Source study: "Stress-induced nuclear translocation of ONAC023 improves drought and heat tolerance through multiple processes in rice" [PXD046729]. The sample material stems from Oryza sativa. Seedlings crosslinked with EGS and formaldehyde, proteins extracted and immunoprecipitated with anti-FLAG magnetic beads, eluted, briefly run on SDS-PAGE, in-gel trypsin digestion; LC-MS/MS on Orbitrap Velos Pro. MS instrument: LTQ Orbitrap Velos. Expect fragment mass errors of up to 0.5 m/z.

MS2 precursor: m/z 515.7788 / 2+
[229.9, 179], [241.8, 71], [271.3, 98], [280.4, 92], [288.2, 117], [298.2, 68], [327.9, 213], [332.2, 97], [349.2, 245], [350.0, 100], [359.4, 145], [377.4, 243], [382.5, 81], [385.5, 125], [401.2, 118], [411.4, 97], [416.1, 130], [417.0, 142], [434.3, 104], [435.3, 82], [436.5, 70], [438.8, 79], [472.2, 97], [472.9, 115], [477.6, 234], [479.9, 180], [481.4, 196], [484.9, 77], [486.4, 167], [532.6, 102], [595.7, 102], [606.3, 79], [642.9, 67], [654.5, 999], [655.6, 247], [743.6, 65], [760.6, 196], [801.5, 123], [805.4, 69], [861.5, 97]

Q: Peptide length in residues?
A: Peptide length = 8 residues.

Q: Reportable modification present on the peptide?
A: Yes. To report: phosphorylation on T4.

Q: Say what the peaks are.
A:
y2	288.2
y5 2+	327.9
a3	349.2
b3-H2O	359.4
b3	377.4
y5	654.5
y5 iso1	655.6
b6	743.6
y6	801.5

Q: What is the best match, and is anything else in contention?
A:
1. TKFT[Phospho]KGLR (confidence 0.95)